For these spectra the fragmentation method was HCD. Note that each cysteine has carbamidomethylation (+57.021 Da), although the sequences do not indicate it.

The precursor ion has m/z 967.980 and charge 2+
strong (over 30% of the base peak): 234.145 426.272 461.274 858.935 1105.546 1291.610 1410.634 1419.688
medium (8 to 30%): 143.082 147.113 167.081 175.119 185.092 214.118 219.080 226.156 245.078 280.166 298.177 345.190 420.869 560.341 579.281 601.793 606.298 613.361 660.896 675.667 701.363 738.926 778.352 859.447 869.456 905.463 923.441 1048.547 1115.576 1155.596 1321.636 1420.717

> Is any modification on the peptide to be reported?
No, there is none to report.

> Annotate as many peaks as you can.
147.113 y1 | 234.145 y2 | 461.274 y4 | 560.341 y5 | 1048.547 y9 | 1105.546 y10 | 1291.610 y12 | 1419.688 y13 | 858.935 y16++ | 219.080 b2 | 701.363 b7 | 167.081 internal-PS-H2O | 185.092 internal-PS | 214.118 internal-VN | 280.166 internal-PSL-H2O | 298.177 internal-PSL | 426.272 internal-PSLK

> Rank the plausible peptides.
SMPSLKGEGPEFDVNLSK
Posterior probability: 0.99
Other candidates: none

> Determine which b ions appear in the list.
b2 and b7.

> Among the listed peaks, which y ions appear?
y1, y2, y4, y5, y9, y10, y12, y13 and y16.

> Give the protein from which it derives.
Neuroblast differentiation-associated protein AHNAK (AHNAK, Q09666), residues 1007 to 1024.

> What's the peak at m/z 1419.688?
Peak at m/z 1419.688, assigned y13: the last 13 residues (KGEGPEFDVNLSK), charge 1+.